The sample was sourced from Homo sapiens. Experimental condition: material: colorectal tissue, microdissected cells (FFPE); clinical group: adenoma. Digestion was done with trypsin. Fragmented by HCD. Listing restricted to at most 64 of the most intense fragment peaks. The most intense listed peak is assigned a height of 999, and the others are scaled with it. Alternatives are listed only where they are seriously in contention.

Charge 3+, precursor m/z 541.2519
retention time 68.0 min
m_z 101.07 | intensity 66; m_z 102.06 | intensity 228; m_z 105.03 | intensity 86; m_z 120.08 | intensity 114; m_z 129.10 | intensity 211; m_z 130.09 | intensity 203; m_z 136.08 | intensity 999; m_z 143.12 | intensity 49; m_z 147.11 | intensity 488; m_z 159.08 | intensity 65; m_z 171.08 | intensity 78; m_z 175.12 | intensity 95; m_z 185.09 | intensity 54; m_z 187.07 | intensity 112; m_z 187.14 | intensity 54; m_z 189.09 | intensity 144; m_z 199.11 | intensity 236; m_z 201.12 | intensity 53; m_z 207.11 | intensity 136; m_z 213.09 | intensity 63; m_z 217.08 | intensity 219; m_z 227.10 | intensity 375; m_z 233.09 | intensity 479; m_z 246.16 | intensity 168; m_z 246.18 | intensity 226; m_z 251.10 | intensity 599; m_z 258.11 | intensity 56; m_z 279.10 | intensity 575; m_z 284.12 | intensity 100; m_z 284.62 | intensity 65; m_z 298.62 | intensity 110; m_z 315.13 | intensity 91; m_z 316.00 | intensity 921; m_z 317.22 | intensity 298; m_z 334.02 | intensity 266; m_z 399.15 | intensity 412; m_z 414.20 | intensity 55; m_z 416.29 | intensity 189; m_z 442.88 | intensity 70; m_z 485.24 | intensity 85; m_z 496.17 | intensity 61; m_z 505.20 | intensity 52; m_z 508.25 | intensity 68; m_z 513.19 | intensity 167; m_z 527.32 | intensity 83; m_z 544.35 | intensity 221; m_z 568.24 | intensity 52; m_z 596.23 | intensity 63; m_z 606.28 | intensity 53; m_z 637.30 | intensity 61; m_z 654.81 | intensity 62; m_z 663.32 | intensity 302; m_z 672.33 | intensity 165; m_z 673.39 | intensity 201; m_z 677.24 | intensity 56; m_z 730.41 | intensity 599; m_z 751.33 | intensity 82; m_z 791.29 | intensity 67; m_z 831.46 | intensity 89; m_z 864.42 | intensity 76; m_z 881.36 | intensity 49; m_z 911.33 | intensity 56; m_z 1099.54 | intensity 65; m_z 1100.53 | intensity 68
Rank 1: YDPEGDNTGEQVAVK
P(correct): 0.99
Other contenders: nothing close
PTMs: none; Formula: C68H104N18O28; Monoisotopic mass: 1620.7267 Da; Explained intensity: 66%; Cleavages seen: 10 of 14
Identified fragments: Q immonium 101.07 | E immonium 102.06 | y1-H2O 129.10 | y1-NH3 130.09 | Y immonium 136.08 | y1 147.11 | internal TG 159.08 | internal DP-CO 185.09 | internal EG 187.07 | internal PE-CO 199.11 | internal DP 213.09 | internal PE 227.10 | y2 246.18 | a2 251.10 | internal EQ 258.11 | b2 279.10 | internal PEG 284.12 | internal GEQ 315.13 | y3 317.22 | internal DPEG 399.15 | internal GEQV 414.20 | y4 416.29 | internal PEGDN 513.19 | y5-NH3 527.32 | y5 544.35 | y13-H2O²⁺ 663.32 | y13²⁺ 672.33 | y6 673.39 | b6 677.24 | y7 730.41 | b7 791.29 | y8 831.46 | y11-H2O 1099.54 | y11-NH3 1100.53